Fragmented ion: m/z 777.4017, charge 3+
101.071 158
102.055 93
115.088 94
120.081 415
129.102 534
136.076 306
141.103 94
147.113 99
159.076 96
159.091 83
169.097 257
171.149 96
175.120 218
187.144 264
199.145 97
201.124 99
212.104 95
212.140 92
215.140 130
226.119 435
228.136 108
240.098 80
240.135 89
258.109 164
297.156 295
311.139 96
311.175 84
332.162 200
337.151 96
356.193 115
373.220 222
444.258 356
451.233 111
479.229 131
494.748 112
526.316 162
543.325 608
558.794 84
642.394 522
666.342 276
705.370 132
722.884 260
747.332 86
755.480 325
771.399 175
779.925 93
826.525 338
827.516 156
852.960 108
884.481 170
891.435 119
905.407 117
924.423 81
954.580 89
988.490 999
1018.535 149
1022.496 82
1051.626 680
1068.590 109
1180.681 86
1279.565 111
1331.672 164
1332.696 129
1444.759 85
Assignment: N[+0.9840]GLTGSSFSAVQEPQALVVAPTR
How sure: 0.90
Elemental formula: C101H164N28O35 | Calculated monoisotopic mass: 2329.1914 Da | Precursor error: -3.5 ppm | Share of listed intensity explained: 42% | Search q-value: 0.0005 | Observed mass: 2329.183 Da
Assignments: 101.071: immonium Q, 102.055: immonium E, 120.081: immonium F, 175.120: y1+, 297.156: int PQA, 356.193: y3-NH3+, 373.220: y3+, 444.258: y4+, 526.316: y10++, 543.325: y5+, 642.394: y6+, 747.332: b8-H2O+, 755.480: y7+, 771.399: p-H2O+++, 826.525: y8+, 905.407: b10-H2O+, 954.580: y9+, 1022.496: b11+, 1051.626: y10+, 1180.681: y11+, 1279.565: b13+

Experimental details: The sample under study is from Dreissena rostriformis bugensis. Sample details: material: digestive gland. Digestion: trypsin. Data were collected on Q Exactive HF-X.